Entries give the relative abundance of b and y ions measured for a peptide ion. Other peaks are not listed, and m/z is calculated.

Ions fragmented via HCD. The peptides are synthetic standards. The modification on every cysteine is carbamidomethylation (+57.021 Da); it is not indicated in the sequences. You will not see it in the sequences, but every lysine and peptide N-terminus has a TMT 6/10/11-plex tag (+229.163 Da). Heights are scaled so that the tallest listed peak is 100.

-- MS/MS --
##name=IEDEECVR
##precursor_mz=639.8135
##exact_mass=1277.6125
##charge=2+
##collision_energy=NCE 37
175.119 77% <y1>
274.187 12% <y2>
343.254 33% <b1>
434.218 37% <y3>
472.297 26% <b2>
563.261 37% <y4>
587.324 89% <b3>
692.303 100% <y5>
716.366 56% <b4>
807.330 27% <y6>
845.409 81% <b5>
936.373 49% <y7>
1005.440 56% <b6>

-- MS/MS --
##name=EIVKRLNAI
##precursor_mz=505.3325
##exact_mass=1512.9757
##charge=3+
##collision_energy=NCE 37
132.102 34% <y1>
203.139 21% <y2>
317.182 7% <y3>
359.213 50% <b1>
464.815 100% <b4++>
472.297 80% <b2>
521.850 54% <y7++>
542.866 7% <b5++>
571.365 14% <b3>
578.392 61% <y8++>
586.367 20% <y5>
599.408 17% <b6++>
656.429 11% <b7++>
1042.693 5% <y7>

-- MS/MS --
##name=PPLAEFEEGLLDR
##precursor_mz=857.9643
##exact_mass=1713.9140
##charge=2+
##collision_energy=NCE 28
175.119 100% <y1>
290.146 5% <y2>
327.223 7% <b1>
403.230 3% <y3>
537.360 14% <b3>
573.336 45% <y5>
608.397 13% <b4>
702.378 24% <y6>
737.440 21% <b5>
831.421 4% <y7>
884.508 6% <b6>
978.489 13% <y8>
1013.551 17% <b7>
1107.532 5% <y9>
1142.593 14% <b8>
1178.569 6% <y10>
1199.615 9% <b9>
1312.699 5% <b10>
1388.706 14% <y12>
1540.810 14% <b12>

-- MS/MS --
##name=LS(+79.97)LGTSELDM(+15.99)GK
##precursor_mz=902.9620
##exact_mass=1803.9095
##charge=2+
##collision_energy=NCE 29
343.254 100% <b1>
376.276 60% <y1>
433.297 40% <y2>
510.253 40% <b2>
580.333 97% <y3>
623.337 16% <b3>
680.358 19% <b4>
695.360 17% <y4>
937.486 11% <y6>
997.480 9% <b7>
1024.518 17% <y7>
1110.565 12% <b8>
1125.566 13% <y8>
1182.587 35% <y9>
1225.591 32% <b9>
1295.671 28% <y10>

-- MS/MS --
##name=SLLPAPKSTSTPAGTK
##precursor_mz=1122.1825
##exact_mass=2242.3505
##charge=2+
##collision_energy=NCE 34
317.202 34% <b1>
376.276 22% <y1>
430.286 87% <b2>
477.323 6% <y2>
534.345 18% <y3>
543.370 100% <b3>
605.382 3% <y4>
626.905 1% <b8++>
640.423 9% <b4>
677.429 1% <b9++>
702.435 59% <y5>
711.460 25% <b5>
720.945 2% <b10++>
766.956 50% <y11++>
771.469 5% <b11++>
802.475 7% <y12++>
803.482 13% <y6>
851.001 56% <y13++>
855.514 2% <b13++>
884.024 2% <b14++>
890.514 10% <y7>
907.543 10% <y14++>
964.085 3% <y15++>
991.562 7% <y8>
1078.594 15% <y9>
1165.771 5% <b7>
1252.803 3% <b8>
1353.851 2% <b9>
1435.852 3% <y10>
1440.883 4% <b10>
1532.905 29% <y11>
1541.930 6% <b11>
1603.942 6% <y12>
1700.995 31% <y13>
1710.020 1% <b13>
1767.042 1% <b14>
1814.079 3% <y14>
1868.089 1% <b15>

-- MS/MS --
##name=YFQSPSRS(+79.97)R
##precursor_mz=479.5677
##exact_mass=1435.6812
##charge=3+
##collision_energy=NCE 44
175.119 31% <y1>
393.234 100% <b1>
540.302 71% <b2>
668.361 21% <b3>
755.393 4% <b4>

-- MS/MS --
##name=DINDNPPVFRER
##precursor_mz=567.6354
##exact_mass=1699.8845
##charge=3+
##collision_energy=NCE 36
175.119 40% <y1>
304.162 6% <y2>
345.197 21% <b1>
402.230 16% <y6++>
450.756 57% <y7++>
458.281 18% <b2>
460.263 2% <y3>
507.778 59% <y8++>
565.291 2% <y9++>
572.324 20% <b3>
607.331 6% <y4>
622.313 3% <y10++>
678.855 15% <y11++>
687.351 100% <b4>
699.372 7% <b10++>
706.399 6% <y5>
763.894 11% <b11++>
801.394 63% <b5>
803.452 29% <y6>
900.505 9% <y7>
1014.548 1% <y8>
1094.568 1% <b8>